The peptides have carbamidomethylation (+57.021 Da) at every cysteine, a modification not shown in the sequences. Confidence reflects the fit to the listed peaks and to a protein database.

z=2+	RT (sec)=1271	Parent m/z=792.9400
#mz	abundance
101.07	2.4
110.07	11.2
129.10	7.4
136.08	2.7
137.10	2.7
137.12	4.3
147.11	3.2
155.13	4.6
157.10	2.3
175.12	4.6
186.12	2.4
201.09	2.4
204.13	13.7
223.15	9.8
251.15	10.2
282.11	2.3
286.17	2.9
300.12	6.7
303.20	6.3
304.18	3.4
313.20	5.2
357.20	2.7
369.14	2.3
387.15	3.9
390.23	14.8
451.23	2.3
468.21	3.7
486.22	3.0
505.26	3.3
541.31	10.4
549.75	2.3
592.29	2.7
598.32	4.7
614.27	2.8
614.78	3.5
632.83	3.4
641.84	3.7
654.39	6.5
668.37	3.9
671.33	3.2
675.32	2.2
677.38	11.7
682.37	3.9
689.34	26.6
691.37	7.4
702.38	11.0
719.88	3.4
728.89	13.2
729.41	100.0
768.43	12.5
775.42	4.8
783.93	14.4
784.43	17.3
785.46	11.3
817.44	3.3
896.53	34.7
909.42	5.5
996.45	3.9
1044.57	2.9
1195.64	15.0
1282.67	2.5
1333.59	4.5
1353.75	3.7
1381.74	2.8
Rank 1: GVRVELNKPSDSVGK
Posterior probability: 99%
Alternatives: nothing close
Formula: C67H117N21O23 | Mass error: +1.5 ppm | Taxon: Homo sapiens | Order not fixed by the main ion series: G1-V2, V4-E5
Interpreted peaks:
y1	147.11
y2	204.13
y3	303.20
y4	390.23
y5	505.26
y6	592.29
y7	689.34
y8	817.44
y10	1044.57
b2	157.10
b3	313.20
b5	541.31
b6	654.39
b7	768.43
b8	896.53
b11	1195.64
b11++	598.32
b12	1282.67
b12++	641.84
b13	1381.74
b13++	691.37
b14++	719.88
y2-H2O	186.12
y7-H2O	671.33
b12-H2O++	632.83
b13-H2O++	682.37
a2	129.10
a13	1353.75
precursor-H2O++	783.93
precursor-NH3++	784.43
int(PSD-H2O)	282.11
int(PSD)	300.12
int(PSDS)	387.15
int(PSDSV)	486.22

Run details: Sample source (organism): Homo sapiens. Experimental condition: strain: HEK293; material: cells; extract: total proteome; method: SILAC labelling; fraction: 05. Protein digestion was performed with trypsin. Fragmented using HCD.